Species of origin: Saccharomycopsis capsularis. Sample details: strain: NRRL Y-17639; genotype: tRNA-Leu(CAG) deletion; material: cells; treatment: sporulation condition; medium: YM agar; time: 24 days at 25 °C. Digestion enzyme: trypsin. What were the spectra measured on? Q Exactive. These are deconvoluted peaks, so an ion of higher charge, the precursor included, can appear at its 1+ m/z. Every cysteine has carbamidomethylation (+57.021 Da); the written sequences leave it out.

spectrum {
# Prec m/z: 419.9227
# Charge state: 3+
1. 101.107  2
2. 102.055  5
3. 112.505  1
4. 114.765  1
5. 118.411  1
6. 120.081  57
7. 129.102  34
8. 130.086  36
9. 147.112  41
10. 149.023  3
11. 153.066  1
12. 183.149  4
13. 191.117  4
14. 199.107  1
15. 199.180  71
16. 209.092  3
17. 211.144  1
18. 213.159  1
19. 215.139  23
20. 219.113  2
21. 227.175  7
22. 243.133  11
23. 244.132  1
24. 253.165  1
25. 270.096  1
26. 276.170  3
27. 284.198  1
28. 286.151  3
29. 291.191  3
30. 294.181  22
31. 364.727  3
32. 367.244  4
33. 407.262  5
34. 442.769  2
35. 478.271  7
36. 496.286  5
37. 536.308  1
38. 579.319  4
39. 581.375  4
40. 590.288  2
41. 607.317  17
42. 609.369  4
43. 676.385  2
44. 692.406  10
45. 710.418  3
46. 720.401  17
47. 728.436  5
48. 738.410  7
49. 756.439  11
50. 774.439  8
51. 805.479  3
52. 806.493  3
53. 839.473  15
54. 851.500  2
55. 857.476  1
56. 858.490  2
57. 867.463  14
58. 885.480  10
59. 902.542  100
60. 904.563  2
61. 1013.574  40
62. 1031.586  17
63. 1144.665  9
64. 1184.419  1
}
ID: LIEPLRELFK
How sure: near certain
Chemical formula: C60H100N14O15; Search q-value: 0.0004; From protein: GMP synthase [glutamine-hydrolyzing] (DASC09_029500, A0AAV5QM50); Position in protein: 373-382; Measured neutral mass: 1256.746 Da; Stretches of unproven order: P4-L5
Peak labels:
K immonium	101.107
E immonium	102.055
F immonium	120.081
y1-H2O	129.102
y1-NH3	130.086
y1	147.112
internal-PL-CO	183.149
a2	199.180
internal-PL	211.144
internal-IE-CO	215.139
b2	227.175
internal-IE	243.133
y2-H2O	276.170
internal-RE	286.151
y2	294.181
internal-PLR	367.244
y3	407.262
y7-H2O++	442.769
internal-EPLR	496.286
y4	536.308
internal-PLREL	609.369
y5	692.406
internal-PLRELF	756.439
b7	851.500
y7	902.542
y8-H2O	1013.574
y8	1031.586
y9	1144.665